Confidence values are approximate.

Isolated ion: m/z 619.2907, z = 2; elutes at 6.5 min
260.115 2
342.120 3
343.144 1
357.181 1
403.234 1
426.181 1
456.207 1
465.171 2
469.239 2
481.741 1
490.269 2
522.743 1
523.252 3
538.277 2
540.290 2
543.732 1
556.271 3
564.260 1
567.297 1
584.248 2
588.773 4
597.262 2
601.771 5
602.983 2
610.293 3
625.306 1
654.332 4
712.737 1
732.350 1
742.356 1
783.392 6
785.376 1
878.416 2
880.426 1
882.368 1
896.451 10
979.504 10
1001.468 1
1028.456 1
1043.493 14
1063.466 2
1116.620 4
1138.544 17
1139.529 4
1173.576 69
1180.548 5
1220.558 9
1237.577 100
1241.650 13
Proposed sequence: GHM(+15.99)LENHVER - 0.90
Cleavages seen: 7 of 9
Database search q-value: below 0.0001
Protein match: Inter-alpha-trypsin inhibitor heavy chain H1 (ITIH1, P19827)
Location: 555-564
Taxon: Homo sapiens
Residues the ladder does not order: L4-E5, V8-E9
Assignments: 342.12 b3 | 403.23 y3 | 523.25 y4-NH3 | 540.29 y4 | 584.25 b5 | 610.29 p-H2O^2+ | 654.33 y5 | 896.45 y7 | 1043.49 y8 | 1063.47 b9 | 1180.55 y9 | 1237.58 p

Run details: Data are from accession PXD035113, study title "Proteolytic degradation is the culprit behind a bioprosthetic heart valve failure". Source species: Homo sapiens. Proteins were digested with trypsin. Instrument for these spectra: maXis.